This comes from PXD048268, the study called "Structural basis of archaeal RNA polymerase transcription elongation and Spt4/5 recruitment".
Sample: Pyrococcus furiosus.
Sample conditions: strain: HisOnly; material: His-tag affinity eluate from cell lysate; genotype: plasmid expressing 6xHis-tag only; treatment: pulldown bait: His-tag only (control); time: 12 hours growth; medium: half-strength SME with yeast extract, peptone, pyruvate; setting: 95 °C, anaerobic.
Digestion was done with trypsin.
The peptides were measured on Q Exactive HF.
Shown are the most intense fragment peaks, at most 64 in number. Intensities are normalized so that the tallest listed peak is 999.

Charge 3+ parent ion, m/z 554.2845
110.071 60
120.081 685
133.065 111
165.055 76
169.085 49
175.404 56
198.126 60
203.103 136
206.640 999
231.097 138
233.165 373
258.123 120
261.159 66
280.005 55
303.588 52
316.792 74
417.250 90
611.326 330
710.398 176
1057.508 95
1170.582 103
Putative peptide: LFTELSEMVGHIER (90%)
Error: +1.6 ppm
Share of listed intensity explained: 58%
Bonds covered: 6 of 13
Protein match: Toprim domain-containing protein (PF1867, Q8TZW0)
Organism: Pyrococcus furiosus
Neutral mass: 1659.832 Da
Marked peaks: 120.081 is Imm-F | 233.165 is a2 | 611.326 is y5 | 710.398 is y6 | 231.097 is TE internal | 203.103 is TE-CO internal | 1170.582 is y10 | 1057.508 is y9 | 417.250 is y3 | 261.159 is b2 | 110.071 is Imm-H